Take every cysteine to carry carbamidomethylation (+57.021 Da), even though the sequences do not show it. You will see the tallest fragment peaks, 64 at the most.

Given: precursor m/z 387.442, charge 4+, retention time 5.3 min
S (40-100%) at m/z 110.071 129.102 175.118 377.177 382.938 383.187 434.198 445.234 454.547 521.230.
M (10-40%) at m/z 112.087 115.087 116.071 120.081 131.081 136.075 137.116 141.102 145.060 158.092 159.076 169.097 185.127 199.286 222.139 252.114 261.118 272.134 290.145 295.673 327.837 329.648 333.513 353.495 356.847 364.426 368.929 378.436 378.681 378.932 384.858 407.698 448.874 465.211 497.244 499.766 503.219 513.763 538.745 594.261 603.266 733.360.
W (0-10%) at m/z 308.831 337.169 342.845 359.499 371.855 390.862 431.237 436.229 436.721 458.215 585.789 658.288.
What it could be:
#1 GKREFDRHSGSDR (0.99)
Chemical formula: C62H99N25O22
Calculated mass: 1545.7396 Da
Backbone bonds with an ion: 12 of 12
Species: Homo sapiens
Observed mass: 1545.739 Da
Order not shown by the fragments: none
Ion assignments: immonium H 110.07 | y(1) 175.12 | y(4) 434.20 | parent-H2O⁴⁺ 382.94 | y(11)³⁺ 454.55 | y(3) 377.18 | parent-NH3⁴⁺ 383.19 | y(5) 521.23 | b(7)²⁺ 445.23 | y(8)²⁺ 465.21 | immonium F 120.08 | b(8)²⁺ 513.76 | b(6) 733.36 | y(7)²⁺ 407.70 | immonium R-NH3 112.09 | y(9)²⁺ 538.75 | y(2) 290.15 | SG internal 145.06 | y(5)²⁺ 261.12 | y(6)²⁺ 329.65 | y(10)²⁺ 603.27 | y(5)-H2O²⁺ 252.11 | y(7)³⁺ 272.13 | y(5)-H2O 503.22 | y(12)³⁺ 497.24 | y(10)-H2O²⁺ 594.26 | y(1)-NH3 158.09 | b(2)-NH3 169.10 | y(9)³⁺ 359.50 | y(6) 658.29 | b(7)-H2O²⁺ 436.23 | b(9)³⁺ 371.86 | b(8)³⁺ 342.85 | b(12)³⁺ 458.22 | b(7)-NH3²⁺ 436.72 | b(10)²⁺ 585.79 | b(10)³⁺ 390.86

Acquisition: The sample was sourced from Homo sapiens. The sample: strain: HEK293; material: cells; method: SILAC labelling; fraction: 14. The protease here was trypsin. The peptide ions were fragmented by HCD.